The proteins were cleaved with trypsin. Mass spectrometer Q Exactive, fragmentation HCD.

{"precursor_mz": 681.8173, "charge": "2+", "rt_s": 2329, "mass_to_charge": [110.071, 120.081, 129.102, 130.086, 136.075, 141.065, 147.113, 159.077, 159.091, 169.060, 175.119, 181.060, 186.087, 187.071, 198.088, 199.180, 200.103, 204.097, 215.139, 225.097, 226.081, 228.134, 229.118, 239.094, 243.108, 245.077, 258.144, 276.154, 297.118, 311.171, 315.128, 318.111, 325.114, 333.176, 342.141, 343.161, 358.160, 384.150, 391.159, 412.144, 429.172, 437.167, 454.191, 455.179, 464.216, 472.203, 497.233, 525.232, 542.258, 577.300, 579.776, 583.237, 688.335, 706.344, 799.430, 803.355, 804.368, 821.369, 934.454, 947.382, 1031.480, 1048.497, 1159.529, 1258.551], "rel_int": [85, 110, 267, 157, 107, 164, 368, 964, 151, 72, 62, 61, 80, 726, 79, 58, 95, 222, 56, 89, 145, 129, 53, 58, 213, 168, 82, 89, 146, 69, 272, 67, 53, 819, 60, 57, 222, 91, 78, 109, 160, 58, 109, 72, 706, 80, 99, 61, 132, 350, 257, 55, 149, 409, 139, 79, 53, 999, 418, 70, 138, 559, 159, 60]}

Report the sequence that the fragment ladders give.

Neutral mass 1361.620 Da (precursor m/z 681.8173, 2+).

The y ladder begins at 19.018 (water plus a proton) and is read from the C-terminus:
y1 147.113: +128.095 = K
y2 276.154: +129.041 = E
y3 333.176: +57.022 = G
y4 464.216: +131.040 = M
y5 577.300: +113.084 = L/I
y6 706.344: +129.044 = E
y7 821.369: +115.025 = D
y8 934.454: +113.085 = L/I
y9 1048.497: +114.043 = N
Last y ion to MH+: 314.13 = tentatively Q + W, order unknown

Series: b; read from: N-terminus; start: a proton (1.007):
b(n) 187.071: +186.064 = tentatively W, or A + D, or E + G, order unknown
b(n) 315.128: +128.057 = Q
b(n) 429.172: +114.044 = N
b(n) 542.258: +113.086 = L/I

That gives [gap 186.064]QNLDELMGEK; these steps do not settle the rest. Mass does not tell L from I, so L stands for either.

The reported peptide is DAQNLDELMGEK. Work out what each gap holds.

- DA: calculated 186.064, observed 186.064
Calculated mass 1361.613 Da; observed 1361.620 Da.

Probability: 0.99
Fragment matches: y1-H2O 129.102 | y1-NH3 130.086 | y1 147.113 | a2 159.077 | b2-H2O 169.060 | b2 187.071 | internal AQ 200.103 | internal NL 228.134 | internal LD 229.118 | internal QN 243.108 | internal DE 245.077 | y2-H2O 258.144 | y2 276.154 | b3-H2O 297.118 | b3 315.128 | internal MGE 318.111 | y3 333.176 | internal NLD 343.161 | internal LDE 358.160 | b4-NH3 412.144 | b4 429.172 | y4 464.216 | internal NLDE 472.203 | b5-NH3 525.232 | b5 542.258 | y5 577.300 | y10-H2O++ 579.776 | y6-H2O 688.335 | y6 706.344 | y7-H2O 803.355 | y7 821.369 | y8 934.454 | y9 1048.497 | y10-NH3 1159.529